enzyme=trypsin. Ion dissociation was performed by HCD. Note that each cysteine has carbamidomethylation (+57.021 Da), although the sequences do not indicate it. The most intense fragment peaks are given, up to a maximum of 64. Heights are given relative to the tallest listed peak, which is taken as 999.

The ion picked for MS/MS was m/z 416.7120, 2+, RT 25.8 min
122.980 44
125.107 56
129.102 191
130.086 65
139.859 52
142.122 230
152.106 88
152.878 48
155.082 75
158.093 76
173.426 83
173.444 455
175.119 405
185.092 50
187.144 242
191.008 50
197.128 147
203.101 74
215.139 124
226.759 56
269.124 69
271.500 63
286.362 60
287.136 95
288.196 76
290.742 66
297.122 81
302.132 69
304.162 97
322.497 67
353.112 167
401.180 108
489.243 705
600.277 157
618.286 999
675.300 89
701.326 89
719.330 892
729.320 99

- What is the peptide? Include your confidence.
  - LTEANER (prob. 99%)

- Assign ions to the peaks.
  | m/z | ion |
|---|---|
| 158.093 | y1-NH3 |
| 175.119 | y1 |
| 187.144 | a2 |
| 197.128 | b2-H2O |
| 215.139 | b2 |
| 287.136 | y2-NH3 |
| 304.162 | y2 |
| 401.180 | y3-NH3 |
| 489.243 | y4 |
| 600.277 | y5-H2O |
| 618.286 | y5 |
| 701.326 | y6-H2O |
| 719.330 | y6 |

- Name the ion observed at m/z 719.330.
  The signal at m/z 719.330 corresponds to y6, namely the last 6 residues (TEANER), charge 1+.